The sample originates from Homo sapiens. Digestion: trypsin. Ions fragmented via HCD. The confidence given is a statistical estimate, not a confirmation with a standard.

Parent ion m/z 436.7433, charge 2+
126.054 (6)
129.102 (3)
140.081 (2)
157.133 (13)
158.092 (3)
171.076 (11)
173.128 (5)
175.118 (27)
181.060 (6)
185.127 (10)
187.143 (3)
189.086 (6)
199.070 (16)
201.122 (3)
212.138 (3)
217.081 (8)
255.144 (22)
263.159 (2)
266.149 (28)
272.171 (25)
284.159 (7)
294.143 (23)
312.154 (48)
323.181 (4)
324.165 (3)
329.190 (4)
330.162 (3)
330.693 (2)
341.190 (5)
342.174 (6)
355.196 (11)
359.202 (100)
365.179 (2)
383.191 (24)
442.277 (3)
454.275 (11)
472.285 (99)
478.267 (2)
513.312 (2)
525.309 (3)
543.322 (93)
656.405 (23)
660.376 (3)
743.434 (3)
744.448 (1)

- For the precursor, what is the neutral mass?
  871.472 Da, obtained as 2 × (m/z − 1.00728).

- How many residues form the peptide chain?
  Length: 8 residues.

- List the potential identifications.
  #1 ESLALSPR (99%)

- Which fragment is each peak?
  157.133: int(LA-CO) | 158.092: y1-NH3 | 173.128: int(SL-CO) | 175.118: y1 | 185.127: int(LA) | 189.086: a2 | 199.070: b2-H2O | 201.122: int(SL) | 217.081: b2 | 255.144: y2-NH3 | 263.159: y5-H2O^2+ | 272.171: y2 | 312.154: b3-H2O | 330.162: b3 | 341.190: y3-H2O | 342.174: y3-NH3 | 359.202: y3 | 383.191: b4-H2O | 454.275: y4-H2O | 472.285: y4 | 525.309: y5-H2O | 543.322: y5 | 656.405: y6 | 743.434: y7

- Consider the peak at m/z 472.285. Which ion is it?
  The peak at m/z 472.285 belongs to y4, i.e. the last 4 residues (LSPR), charge 1+.